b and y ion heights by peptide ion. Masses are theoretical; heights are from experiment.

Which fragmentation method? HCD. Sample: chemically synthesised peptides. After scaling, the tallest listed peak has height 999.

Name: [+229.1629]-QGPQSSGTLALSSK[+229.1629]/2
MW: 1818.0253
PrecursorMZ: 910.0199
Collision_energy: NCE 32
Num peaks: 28
358.229 999 b1
376.276 330 y1
415.250 450 b2
463.308 330 y2
512.303 40 b3
550.340 619 y3
640.362 260 b4
663.424 370 y4
702.898 40 y12(2+)
727.394 230 b5
731.409 60 y13(2+)
734.461 400 y5
814.426 200 b6
847.545 170 y6
871.447 70 b7
948.593 100 y7
972.495 200 b8
1005.614 260 y8
1085.579 240 b9
1092.646 230 y9
1156.616 270 b10
1179.678 230 y10
1269.700 210 b11
1307.737 60 y11
1356.732 110 b12
1404.790 210 y12
1443.764 70 b13
1461.811 509 y13

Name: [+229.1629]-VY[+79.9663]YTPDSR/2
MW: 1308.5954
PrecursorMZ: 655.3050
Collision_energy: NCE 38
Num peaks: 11
175.119 90 y1
262.151 999 y2
329.239 100 b1
474.231 70 y4
572.268 70 b2
575.278 10 y5
735.332 80 b3
738.342 10 y6
836.379 80 b4
981.371 30 y7
1048.459 230 b6

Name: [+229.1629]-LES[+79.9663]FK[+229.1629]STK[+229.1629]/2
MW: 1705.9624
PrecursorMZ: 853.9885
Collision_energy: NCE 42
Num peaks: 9
343.254 999 b1
376.276 959 y1
461.310 100 y4(2+)
472.297 959 b2
477.323 490 y2
534.845 330 y5(2+)
564.355 709 y3
921.613 170 y4
1068.682 230 y5

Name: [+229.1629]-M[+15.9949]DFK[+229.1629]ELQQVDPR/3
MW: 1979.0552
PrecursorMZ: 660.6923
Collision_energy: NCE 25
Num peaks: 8
175.119 20 y1
272.172 949 y2
492.233 10 b2
744.922 10 y10(2+)
747.905 10 b8(2+)
797.439 10 b9(2+)
854.953 999 b10(2+)
855.468 719 y7

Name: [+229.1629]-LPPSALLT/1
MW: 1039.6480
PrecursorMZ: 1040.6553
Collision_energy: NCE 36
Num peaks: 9
233.150 20 y2
343.254 749 b1
440.307 160 b2
601.356 90 y6
624.392 90 b4
695.429 200 b5
698.408 999 y7
808.513 130 b6
921.597 60 b7

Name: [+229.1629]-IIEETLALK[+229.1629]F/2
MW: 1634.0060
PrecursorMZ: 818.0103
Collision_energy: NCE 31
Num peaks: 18
166.086 10 y1
343.254 999 b1
456.338 190 b2
523.344 210 y2
585.381 180 b3
636.428 170 y3
707.465 210 y4
714.424 170 b4
735.471 500 b9(2+)
815.471 180 b5
820.549 110 y5
921.597 220 y6
928.555 190 b6
999.592 240 b7
1050.640 140 y7
1112.676 170 b8
1179.682 220 y8
1292.766 360 y9

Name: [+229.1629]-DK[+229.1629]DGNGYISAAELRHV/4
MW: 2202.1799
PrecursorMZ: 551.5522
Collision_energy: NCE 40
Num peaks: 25
118.086 20 y1
255.145 80 y2
262.669 10 y4(2+)
345.197 40 b1
351.731 20 b2(2+)
362.709 30 y6(2+)
398.227 20 y7(2+)
409.245 180 b3(2+)
411.246 50 y3
437.755 140 b4(2+)
441.743 10 y8(2+)
494.777 200 b5(2+)
523.288 999 b6(2+)
524.330 130 y4
604.819 500 b7(2+)
608.328 10 y11(2+)
653.373 110 y5
661.361 80 b8(2+)
704.877 40 b9(2+)
724.410 150 y6
740.396 10 b10(2+)
795.447 100 y7
882.479 220 y8
995.563 30 y9
1045.568 10 b6

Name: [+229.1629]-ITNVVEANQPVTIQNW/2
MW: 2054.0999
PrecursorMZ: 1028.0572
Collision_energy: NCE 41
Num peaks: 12
205.097 140 y1
319.140 100 y2
343.254 300 b1
444.302 190 b2
447.199 20 y3
558.345 729 b3
657.413 999 b4
756.482 599 b5
885.524 500 b6
956.561 200 b7
1070.604 160 b8
1198.663 80 b9

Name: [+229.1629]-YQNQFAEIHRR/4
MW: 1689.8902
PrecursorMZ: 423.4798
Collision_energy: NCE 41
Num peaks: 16
175.119 729 y1
234.643 100 y3(2+)
291.185 290 y4(2+)
310.175 30 y7(3+)
331.220 30 y2
355.706 190 y5(2+)
391.225 729 y6(2+)
393.234 999 b1
464.759 280 y7(2+)
468.279 60 y3
521.292 470 b2
528.789 20 y8(2+)
581.363 30 y4
635.335 130 b3
763.394 20 b4
781.443 10 y6

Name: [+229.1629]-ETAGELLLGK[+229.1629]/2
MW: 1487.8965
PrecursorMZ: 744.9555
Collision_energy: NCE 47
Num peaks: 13
359.213 719 b1
376.276 290 y1
433.297 480 y2
460.260 420 b2
531.298 240 b3
546.381 280 y3
588.319 360 b4
659.465 150 y4
717.362 999 b5
772.549 60 y5
830.446 370 b6
943.530 130 b7
958.613 20 y7

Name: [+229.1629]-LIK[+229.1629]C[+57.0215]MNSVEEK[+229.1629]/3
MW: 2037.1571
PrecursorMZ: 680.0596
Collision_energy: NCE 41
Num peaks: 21
343.254 779 b1
376.276 999 y1
407.302 160 b3(2+)
456.338 340 b2
487.317 290 b4(2+)
505.318 440 y2
552.837 90 b5(2+)
609.859 330 b6(2+)
634.361 360 y3
653.375 300 b7(2+)
702.909 90 b8(2+)
733.429 160 y4
767.430 110 b9(2+)
791.920 90 y9(2+)
820.461 240 y5
831.952 60 b10(2+)
848.462 140 y10(2+)
934.504 170 y6
1065.545 120 y7
1218.710 70 b6
1225.575 130 y8

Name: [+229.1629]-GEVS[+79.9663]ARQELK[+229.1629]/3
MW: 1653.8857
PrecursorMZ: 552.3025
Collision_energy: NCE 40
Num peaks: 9
287.192 130 b1
376.276 999 y1
416.234 470 b2
451.785 120 y5(2+)
487.303 549 y6(2+)
489.360 789 y2
515.303 200 b3
618.402 380 y3
746.461 340 y4